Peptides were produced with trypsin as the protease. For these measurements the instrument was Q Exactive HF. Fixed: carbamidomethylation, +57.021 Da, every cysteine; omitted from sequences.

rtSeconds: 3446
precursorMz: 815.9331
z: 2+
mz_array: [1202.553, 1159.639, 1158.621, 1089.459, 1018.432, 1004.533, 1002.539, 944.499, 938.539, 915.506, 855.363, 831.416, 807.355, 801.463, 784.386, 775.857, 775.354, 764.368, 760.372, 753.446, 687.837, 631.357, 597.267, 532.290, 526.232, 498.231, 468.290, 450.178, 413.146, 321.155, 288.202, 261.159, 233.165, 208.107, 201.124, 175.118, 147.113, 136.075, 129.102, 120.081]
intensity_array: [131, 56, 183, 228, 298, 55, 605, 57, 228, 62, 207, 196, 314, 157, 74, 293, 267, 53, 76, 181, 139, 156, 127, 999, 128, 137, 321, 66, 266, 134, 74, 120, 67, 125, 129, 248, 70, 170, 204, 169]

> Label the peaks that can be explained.
y1 +R (175.12), y2 +I (288.20), y4 +PM[+15.9949] (532.29), y5 +V (631.36), y7 +GL (801.46), y8 +N (915.51), y9 +S (1002.54), y11 +GV (1158.62), b2 +IS (201.12), y4-CH4SO (468.29), y9-CH4SO (938.54)

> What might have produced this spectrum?
ISGTNGVSNGLVPM[+15.9949]IR
Reliability: 0.99
Alternatives: nothing close
Looks chimeric with: QPGM[+15.9949]LAYYEICDR [z=2] - y3 (450.18), y6 (855.36), y7 (1018.43), y8 (1089.46), y9 (1202.55)